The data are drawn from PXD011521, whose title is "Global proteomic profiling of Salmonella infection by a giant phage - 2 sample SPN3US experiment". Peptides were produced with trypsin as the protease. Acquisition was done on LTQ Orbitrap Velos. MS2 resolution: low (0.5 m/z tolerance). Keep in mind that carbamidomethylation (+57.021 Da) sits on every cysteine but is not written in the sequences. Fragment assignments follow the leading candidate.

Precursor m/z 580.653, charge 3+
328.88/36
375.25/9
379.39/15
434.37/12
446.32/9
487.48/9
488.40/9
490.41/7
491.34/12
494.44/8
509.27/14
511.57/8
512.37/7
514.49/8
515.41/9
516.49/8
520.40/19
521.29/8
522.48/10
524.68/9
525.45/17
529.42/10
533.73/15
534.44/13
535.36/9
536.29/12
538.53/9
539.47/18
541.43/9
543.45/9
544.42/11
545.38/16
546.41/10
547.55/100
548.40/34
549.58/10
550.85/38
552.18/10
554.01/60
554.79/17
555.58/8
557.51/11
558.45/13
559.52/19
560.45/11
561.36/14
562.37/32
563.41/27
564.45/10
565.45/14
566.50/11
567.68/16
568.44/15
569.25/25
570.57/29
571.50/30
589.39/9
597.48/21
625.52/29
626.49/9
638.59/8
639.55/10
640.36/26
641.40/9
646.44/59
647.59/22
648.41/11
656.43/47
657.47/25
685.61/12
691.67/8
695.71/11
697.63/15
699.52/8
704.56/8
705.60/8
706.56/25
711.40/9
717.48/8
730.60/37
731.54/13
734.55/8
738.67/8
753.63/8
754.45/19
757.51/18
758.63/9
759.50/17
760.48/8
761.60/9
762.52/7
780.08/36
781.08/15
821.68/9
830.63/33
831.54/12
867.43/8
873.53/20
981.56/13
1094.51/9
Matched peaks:
446.32 y4
646.44 y6
759.50 y7
873.53 y8
550.85 y10²⁺
706.56 y13²⁺
640.36 b6
754.45 b7
867.43 b8
434.37 b8²⁺
981.56 b9
491.34 b9²⁺
597.48 b11²⁺
704.56 b13²⁺
547.55 b10²⁺ or y5
641.40 b6+i
647.59 y6+i
760.48 y7+i
Top hit: ISQPDVNINLVTLDAK
Confidence: 99%
Modifications: none | Formula: C76H130N20O26 | Cleavages seen: 9 of 15 | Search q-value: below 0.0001 | Observed mass: 1738.937 Da